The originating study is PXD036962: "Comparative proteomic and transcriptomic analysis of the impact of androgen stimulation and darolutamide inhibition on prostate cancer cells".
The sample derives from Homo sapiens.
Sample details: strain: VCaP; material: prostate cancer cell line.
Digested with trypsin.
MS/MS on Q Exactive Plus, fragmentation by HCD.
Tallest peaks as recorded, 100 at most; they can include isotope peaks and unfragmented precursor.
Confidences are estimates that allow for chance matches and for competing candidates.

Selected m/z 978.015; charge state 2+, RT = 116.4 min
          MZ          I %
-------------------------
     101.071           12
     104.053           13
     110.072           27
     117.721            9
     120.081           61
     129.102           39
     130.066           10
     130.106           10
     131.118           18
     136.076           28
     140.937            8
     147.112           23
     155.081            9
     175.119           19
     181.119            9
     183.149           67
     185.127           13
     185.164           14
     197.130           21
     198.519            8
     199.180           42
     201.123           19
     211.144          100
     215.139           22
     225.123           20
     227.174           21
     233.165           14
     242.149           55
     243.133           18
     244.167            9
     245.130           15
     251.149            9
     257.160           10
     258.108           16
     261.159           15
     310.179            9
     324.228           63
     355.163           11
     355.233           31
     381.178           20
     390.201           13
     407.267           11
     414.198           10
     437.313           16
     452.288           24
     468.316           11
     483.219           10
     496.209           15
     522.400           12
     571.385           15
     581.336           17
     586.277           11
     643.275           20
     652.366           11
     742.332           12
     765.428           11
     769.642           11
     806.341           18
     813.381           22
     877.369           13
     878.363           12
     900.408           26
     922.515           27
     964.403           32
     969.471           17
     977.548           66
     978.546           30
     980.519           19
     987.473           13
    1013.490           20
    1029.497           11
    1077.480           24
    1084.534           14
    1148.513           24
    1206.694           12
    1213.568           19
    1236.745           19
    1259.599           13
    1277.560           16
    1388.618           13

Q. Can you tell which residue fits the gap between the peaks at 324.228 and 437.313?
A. A gap of 113.085 fits leucine or isoleucine (L/I), residue mass 113.084.

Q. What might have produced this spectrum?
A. LLPLLQEALSAYFDSM(+15.99)K - 99%

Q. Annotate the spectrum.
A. 101.071 is imm Q | 104.053 is imm M | 120.081 is imm F | 129.102 is y1-H2O | 130.106 is y1-H2O iso1 | 136.076 is imm Y | 147.112 is y1 | 199.180 is a2 | 227.174 is b2 | 324.228 is b3 | 355.233 is int LLQ | 381.178 is y3 | 437.313 is b4 | 452.288 is int PLLQ | 496.209 is y4 | 643.275 is y5 | 652.366 is int PLLQEA | 806.341 is y6 | 877.369 is y7 | 900.408 is y8-CH4SO | 964.403 is y8 | 1013.490 is y9-CH4SO | 1077.480 is y9 | 1148.513 is y10 | 1213.568 is y11-CH4SO | 1277.560 is y11 | 1388.618 is y12-NH3